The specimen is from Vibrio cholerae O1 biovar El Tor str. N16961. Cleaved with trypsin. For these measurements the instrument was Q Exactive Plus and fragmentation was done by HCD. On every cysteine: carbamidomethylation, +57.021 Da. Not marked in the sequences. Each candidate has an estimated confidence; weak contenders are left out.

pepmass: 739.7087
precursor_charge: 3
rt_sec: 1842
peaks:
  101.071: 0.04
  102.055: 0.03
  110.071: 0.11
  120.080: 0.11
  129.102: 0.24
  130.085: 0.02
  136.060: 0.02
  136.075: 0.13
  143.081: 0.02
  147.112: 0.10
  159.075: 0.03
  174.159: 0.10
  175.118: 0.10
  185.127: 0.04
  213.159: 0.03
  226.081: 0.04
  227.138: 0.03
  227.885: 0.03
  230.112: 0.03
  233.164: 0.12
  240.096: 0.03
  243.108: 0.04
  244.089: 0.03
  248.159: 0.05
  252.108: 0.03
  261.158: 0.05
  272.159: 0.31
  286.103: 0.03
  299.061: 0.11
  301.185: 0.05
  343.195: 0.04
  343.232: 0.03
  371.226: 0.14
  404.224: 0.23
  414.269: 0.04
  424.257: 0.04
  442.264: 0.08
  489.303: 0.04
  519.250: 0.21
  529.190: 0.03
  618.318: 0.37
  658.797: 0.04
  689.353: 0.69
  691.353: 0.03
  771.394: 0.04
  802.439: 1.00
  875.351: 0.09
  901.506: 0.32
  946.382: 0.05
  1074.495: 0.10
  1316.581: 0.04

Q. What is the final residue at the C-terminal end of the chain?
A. Arginine (R).

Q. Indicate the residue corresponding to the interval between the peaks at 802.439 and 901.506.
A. The residue matching the gap of 99.067 is valine (V), residue mass 99.068.

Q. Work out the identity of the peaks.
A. 175.12 (y1); 404.22 (y3); 519.25 (y4); 618.32 (y5); 689.35 (y6); 802.44 (y7); 901.51 (y8); 159.08 (b2); 272.16 (b3); 371.23 (b4); 442.26 (b5); 771.39 (b10); 1074.50 (b13); 424.26 (b5-H2O); 343.23 (a4); 414.27 (a5); 185.13 (int. IA); 213.16 (int. IV); 226.08 (int. EN-H2O); 230.11 (int. TQ); 243.11 (int. NQ); 244.09 (int. EN); 101.07 (imm(Q)); 102.06 (imm(E))

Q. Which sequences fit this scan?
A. TGIVAGSGGASSENQVIAVDTQR (prob. 0.99)

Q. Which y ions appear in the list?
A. y1, y3, y4, y5, y6, y7 and y8.

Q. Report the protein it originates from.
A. 3-oxoacyl-[acyl-carrier-protein] synthase 1 (BC353_00400, A0A395U4P9), residues 98 to 120; number of other genes with the same peptide: 1.